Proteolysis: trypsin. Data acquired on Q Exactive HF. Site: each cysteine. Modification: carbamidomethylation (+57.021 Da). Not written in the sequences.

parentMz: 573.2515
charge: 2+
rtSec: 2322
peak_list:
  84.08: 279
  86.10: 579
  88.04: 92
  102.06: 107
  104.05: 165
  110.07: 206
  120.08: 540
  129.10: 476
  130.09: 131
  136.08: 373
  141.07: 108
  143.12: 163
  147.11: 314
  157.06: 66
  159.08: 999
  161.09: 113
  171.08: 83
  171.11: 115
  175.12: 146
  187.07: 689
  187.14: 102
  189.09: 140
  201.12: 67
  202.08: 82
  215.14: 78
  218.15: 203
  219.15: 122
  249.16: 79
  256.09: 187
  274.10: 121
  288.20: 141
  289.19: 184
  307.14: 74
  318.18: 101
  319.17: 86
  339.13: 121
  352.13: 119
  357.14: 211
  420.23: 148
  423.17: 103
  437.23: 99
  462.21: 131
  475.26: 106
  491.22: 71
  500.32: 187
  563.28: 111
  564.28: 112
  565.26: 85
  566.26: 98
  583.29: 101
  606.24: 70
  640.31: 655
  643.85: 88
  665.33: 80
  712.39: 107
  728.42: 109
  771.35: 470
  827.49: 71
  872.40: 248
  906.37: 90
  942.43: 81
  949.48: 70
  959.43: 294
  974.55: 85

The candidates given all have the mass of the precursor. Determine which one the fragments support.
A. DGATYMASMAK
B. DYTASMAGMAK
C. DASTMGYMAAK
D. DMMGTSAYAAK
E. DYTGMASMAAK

DASTMGYMAAK (C).

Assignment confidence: 0.99
Ion assignments:
* 84.08 = Imm-K-NH3
* 88.04 = a_1
* 104.05 = Imm-M
* 129.10 = y_1-H2O
* 130.09 = y_1-NH3
* 136.08 = Imm-Y
* 147.11 = y_1
* 159.08 = a_2
* 161.09 = internal ST-CO
* 171.08 = internal ST-H2O
* 187.07 = b_2
* 189.09 = internal ST
* 201.12 = y_2-NH3
* 218.15 = y_2
* 256.09 = b_3-H2O
* 274.10 = b_3
* 289.19 = y_3
* 352.13 = internal MGY
* 357.14 = b_4-H2O
* 420.23 = y_4
* 423.17 = internal GYMA
* 566.26 = y_5-NH3
* 583.29 = y_5
* 640.31 = y_6
* 771.35 = y_7
* 872.40 = y_8
* 959.43 = y_9